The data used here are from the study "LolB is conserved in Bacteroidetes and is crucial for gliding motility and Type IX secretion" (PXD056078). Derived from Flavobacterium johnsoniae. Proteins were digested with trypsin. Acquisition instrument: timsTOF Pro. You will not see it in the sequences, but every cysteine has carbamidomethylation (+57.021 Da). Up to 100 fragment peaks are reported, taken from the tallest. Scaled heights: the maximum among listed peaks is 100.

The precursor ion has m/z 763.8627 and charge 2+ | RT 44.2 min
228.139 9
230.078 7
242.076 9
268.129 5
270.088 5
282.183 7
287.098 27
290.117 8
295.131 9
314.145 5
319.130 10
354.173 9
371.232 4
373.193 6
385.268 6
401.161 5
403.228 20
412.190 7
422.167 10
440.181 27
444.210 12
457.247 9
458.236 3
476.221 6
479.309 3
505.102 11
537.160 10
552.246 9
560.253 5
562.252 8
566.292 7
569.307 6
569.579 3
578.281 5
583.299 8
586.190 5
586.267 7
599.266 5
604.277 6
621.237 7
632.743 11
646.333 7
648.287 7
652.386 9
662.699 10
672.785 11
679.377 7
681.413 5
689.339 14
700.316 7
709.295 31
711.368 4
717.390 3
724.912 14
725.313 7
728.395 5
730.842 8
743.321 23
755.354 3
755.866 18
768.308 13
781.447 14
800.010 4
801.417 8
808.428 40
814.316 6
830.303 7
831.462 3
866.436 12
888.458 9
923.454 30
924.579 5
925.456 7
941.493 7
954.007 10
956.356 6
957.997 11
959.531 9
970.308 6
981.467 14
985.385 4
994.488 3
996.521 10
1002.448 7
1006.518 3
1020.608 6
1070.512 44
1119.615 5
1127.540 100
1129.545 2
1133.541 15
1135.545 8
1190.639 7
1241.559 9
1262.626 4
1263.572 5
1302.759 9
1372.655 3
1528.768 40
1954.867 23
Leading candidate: DNGIGFDEIYLDR (confident)
Modified residues: none; Calculated monoisotopic mass: 1525.7049 Da; Matched intensity: 31%; Bonds covered: 9 of 12; Residues whose order the peaks leave open: D1-N2, L11-R13
Labelled peaks: 403.228 y3 +LDR, 566.292 y4 +Y, 679.377 y5 +I, 808.428 y6 +E, 923.454 y7 +D, 1070.512 y8 +F, 1127.540 y9 +G, 230.078 b2 +DN, 287.098 b3 +G, 604.277 b6 +IGF, 440.181 b5-NH3, 586.267 b6-H2O, 755.354 parent-NH3²⁺